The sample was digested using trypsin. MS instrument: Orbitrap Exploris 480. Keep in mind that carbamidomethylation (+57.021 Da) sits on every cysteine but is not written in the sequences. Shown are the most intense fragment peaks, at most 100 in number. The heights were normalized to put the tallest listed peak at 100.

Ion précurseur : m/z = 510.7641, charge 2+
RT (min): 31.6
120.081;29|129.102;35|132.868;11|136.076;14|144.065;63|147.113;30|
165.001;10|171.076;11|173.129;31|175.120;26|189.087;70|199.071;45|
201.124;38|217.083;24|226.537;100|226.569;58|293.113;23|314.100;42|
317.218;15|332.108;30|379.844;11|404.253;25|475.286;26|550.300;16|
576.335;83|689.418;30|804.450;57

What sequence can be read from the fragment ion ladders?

From precursor m/z 510.7641 and charge 2+, the neutral mass comes to 1019.514 Da.

In the y series, reading runs from the C-terminus and begins at water plus a proton (19.018):
y1 147.113: +128.095 = K
y3 317.218: +170.105 = a gap that could be A + V, or G + L/I
y4 404.253: +87.035 = S
y5 475.286: +71.033 = A
y6 576.335: +101.049 = T
y7 689.418: +113.083 = L/I
y8 804.450: +115.032 = D
How far from the last y ion to MH+? 216.07 = a gap that could be D + T, or E + S

b series (read from the N-terminus; start 1.007, a proton):
b2 217.083: +216.076 = a gap that could be D + T, or E + S
b3 332.108: +115.025 = D

Sequence with mass gaps: [gap 216.076]DLTAS[gap 170.105]K. Read L as L or I.

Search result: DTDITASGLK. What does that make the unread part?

- DT: calculated 216.075, observed 216.076
- GL: calculated 170.106, observed 170.105
Total: 1019.514 Da calculated, 1019.514 Da from the precursor.

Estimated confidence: 99%
Identified fragments: {"129.102": "y1-H2O", "147.113": "y1", "189.087": "a2", "199.071": "b2-H2O", "217.083": "b2", "314.100": "b3-H2O", "317.218": "y3", "332.108": "b3", "404.253": "y4", "475.286": "y5", "576.335": "y6", "689.418": "y7", "804.450": "y8"}